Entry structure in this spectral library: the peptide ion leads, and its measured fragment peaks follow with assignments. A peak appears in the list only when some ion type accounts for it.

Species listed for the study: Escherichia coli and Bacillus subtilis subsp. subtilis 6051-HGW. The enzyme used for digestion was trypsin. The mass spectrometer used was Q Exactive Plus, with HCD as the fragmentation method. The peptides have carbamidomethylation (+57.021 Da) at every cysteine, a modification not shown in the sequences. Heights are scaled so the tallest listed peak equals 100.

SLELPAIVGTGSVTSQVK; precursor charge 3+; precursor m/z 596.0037
  129.10;3.5 (y1-H2O)
  130.09;3.8 (y1-NH3)
  141.10;11.6 (internal-PA-CO)
  147.11;8.8 (y1)
  169.10;31.9 (internal-PA)
  173.13;100.0 (a2)
  183.11;3.3 (b2-H2O)
  201.12;45.7 (b2)
  215.14;8.8 (internal-LE-CO)
  243.13;7.8 (internal-LE)
  246.18;6.1 (y2)
  282.18;30.4 (internal-LPA)
  312.16;2.2 (b3-H2O)
  330.17;30.5 (b3)
  356.23;1.6 (y3-H2O)
  374.24;2.0 (y3)
  381.25;10.6 (internal-PAIV)
  395.26;1.7 (internal-LPAI)
  411.22;3.7 (internal-ELPA)
  443.25;10.6 (b4)
  444.74;3.4 (y9-H2O^2)
  461.27;14.0 (y4)
  473.25;7.0 (y10-H2O^2)
  562.32;28.1 (y5)
  593.33;4.0 (b6-H2O)
  611.34;14.0 (b6)
  661.40;3.6 (y6)
  663.38;15.5 (y14-H2O^2)
  672.38;1.9 (y14^2)
  724.42;15.3 (b7)
  748.42;16.0 (y7)
  805.44;22.3 (y8)
  906.49;8.6 (y9)
  945.50;20.4 (y10-H2O)
  963.51;26.3 (y10)
  1044.57;14.6 (y11-H2O)
  1062.58;9.7 (y11)
  1157.65;2.8 (y12-H2O)
  1228.70;2.3 (y13-H2O)
P(correct): 99%

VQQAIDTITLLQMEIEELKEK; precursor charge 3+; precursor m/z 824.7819
  172.11;6.5 (internal-QA-CO)
  187.14;7.6 (internal-TI-CO)
  197.13;4.3 (internal-TI-H2O)
  200.10;12.6 (internal-QA)
  200.14;6.9 (a2)
  211.11;48.3 (b2-NH3)
  215.14;8.5 (internal-TI)
  217.08;6.3 (internal-DT)
  228.13;100.0 (b2)
  242.15;6.0 (internal-LQ)
  257.12;10.7 (internal-QQ)
  258.15;7.3 (y2-H2O)
  276.16;12.3 (y2)
  312.16;10.6 (internal-IDT-H2O)
  313.19;13.3 (internal-QAI)
  330.17;9.3 (internal-IDT)
  339.17;6.5 (b3-NH3)
  356.19;28.0 (b3)
  401.20;8.6 (internal-AIDT)
  404.25;17.3 (y3)
  410.20;9.3 (b4-NH3)
  427.23;19.4 (b4)
  428.21;5.2 (internal-QAID)
  431.21;6.9 (internal-DTIT)
  517.34;14.4 (y4)
  540.31;7.2 (b5)
  630.31;4.9 (y10-NH3^2)
  646.38;14.5 (y5)
  695.37;6.5 (y11^2)
  743.40;10.6 (y12-NH3^2)
  751.91;4.3 (y12^2)
  775.42;22.9 (y6)
  802.43;16.9 (y13^2)
  858.97;9.6 (y14^2)
  888.50;17.6 (y7)
  909.50;12.8 (y15^2)
  952.52;8.3 (b9-H2O)
  958.00;4.3 (y16-H2O^2)
  967.01;26.0 (y16^2)
  999.54;4.1 (y8-H2O)
  1017.55;26.4 (y8)
  1023.56;18.8 (y17^2)
  1059.07;21.0 (y18^2)
  1114.10;15.3 (y19-H2O^2)
  1114.59;31.4 (y19-NH3^2)
  1123.10;19.9 (y19^2)
  1148.58;47.9 (y9)
  1258.63;8.5 (y10-H2O)
  1259.62;22.0 (y10-NH3)
  1276.64;52.5 (y10)
  1389.73;59.2 (y11)
  1502.81;24.2 (y12)
  1603.86;54.3 (y13)
  1716.95;8.7 (y14)
  1817.99;5.5 (y15)
  1933.02;7.3 (y16)
P(correct): 99%

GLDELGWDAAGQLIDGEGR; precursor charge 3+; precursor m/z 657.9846
  143.12;23.8 (a2)
  158.09;5.4 (y1-NH3)
  159.08;3.2 (internal-DA-CO)
  159.09;11.8 (immonium W)
  171.11;14.0 (b2)
  175.12;12.7 (y1)
  186.09;12.0 (internal-GQ)
  187.07;3.6 (internal-DA)
  215.12;3.1 (y2-NH3)
  229.12;4.0 (internal-LD)
  232.14;37.4 (y2)
  244.11;4.9 (internal-GW)
  245.08;19.7 (internal-DE)
  257.12;10.3 (internal-AGQ)
  258.11;4.8 (y5-H2O^2)
  286.14;17.7 (b3)
  299.17;4.2 (internal-GQL)
  300.15;4.5 (internal-ELG)
  315.13;3.3 (internal-DAAG)
  340.15;2.9 (internal-LDE-H2O)
  342.20;3.6 (internal-LID)
  358.16;12.3 (internal-LDE)
  359.13;4.9 (internal-GWD)
  361.18;3.8 (y3)
  397.17;2.9 (b4-H2O)
  415.18;18.1 (b4)
  418.20;75.3 (y4)
  430.17;3.5 (internal-GWDA)
  435.23;2.7 (y8-H2O^2)
  500.27;4.4 (a5)
  528.27;5.6 (b5)
  533.23;100.0 (y5)
  628.31;3.4 (y6-H2O)
  646.31;95.8 (y6)
  759.40;41.7 (y7)
  771.36;3.7 (b7)
  886.40;3.1 (b8)
  887.45;4.6 (y8)
  944.47;27.1 (y9)
  1015.52;15.2 (y10)
  1086.55;5.3 (y11)
  1195.52;3.5 (b12-H2O)
  1201.58;5.2 (y12)
  1213.54;4.1 (b12)
  1326.62;4.3 (b13)
P(correct): 99%

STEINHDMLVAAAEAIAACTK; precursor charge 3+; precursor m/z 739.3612
  201.09;23.5 (internal-AE)
  357.18;30.7 (internal-EIN)
  408.19;35.8 (y3)
  479.23;93.7 (y4)
  521.25;21.4 (b9^2)
  550.27;87.2 (y5)
  570.77;30.8 (b10^2)
  606.29;38.2 (b11^2)
  663.35;82.5 (y6)
  734.39;94.4 (y7)
  845.41;27.4 (y8-H2O)
  863.44;36.2 (y8)
  934.46;48.9 (y9)
  1005.49;30.1 (y10)
  1041.47;100.0 (b9)
  1211.57;33.9 (b11)
  1282.60;30.8 (b12)
P(correct): 99%

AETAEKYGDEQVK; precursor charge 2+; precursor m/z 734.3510
  129.10;32.5 (y1-H2O)
  147.11;72.5 (y1)
  173.09;22.8 (a2)
  201.09;85.1 (b2)
  246.18;26.0 (y2)
  302.13;70.1 (b3)
  357.21;17.9 (y3-NH3)
  503.28;37.1 (y4)
  634.31;100.0 (y11^2)
  675.33;24.1 (y6)
  775.35;18.6 (b7-H2O)
  838.39;90.8 (y7)
  966.48;92.9 (y8)
  1095.52;28.4 (y9)
  1166.57;18.8 (y10)
  1222.51;27.0 (b11)
P(correct): 99%